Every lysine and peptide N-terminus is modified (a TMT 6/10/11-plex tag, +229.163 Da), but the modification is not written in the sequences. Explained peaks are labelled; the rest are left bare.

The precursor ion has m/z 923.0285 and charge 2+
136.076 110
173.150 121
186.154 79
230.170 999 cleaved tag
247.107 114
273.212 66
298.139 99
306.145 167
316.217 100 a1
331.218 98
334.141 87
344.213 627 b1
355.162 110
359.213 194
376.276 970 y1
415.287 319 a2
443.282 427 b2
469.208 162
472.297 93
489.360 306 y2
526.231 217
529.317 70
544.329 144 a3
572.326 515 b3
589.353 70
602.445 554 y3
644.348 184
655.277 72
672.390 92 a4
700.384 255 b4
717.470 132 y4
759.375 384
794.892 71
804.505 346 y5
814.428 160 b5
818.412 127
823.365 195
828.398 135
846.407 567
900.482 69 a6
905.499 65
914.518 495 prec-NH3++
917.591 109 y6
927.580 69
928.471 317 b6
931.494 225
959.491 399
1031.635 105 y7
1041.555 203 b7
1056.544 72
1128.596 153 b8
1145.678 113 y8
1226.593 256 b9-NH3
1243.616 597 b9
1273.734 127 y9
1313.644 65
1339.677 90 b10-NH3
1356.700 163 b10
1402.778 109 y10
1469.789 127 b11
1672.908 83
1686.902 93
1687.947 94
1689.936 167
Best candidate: NVEQNNLSDLIK
Certainty: 0.99
Modifications: only the fixed ones; Elemental formula: C74[13C]8H139N19[15N]2O26; Precursor error: +0.8 ppm; Share of listed intensity explained: 65%; Order not shown by the fragments: none

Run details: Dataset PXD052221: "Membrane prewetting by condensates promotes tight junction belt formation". The biological material was derived from Canis lupus familiaris. The sample: strain: MDCK-II. For digestion, trypsin was used. MS instrument: Orbitrap Fusion Lumos.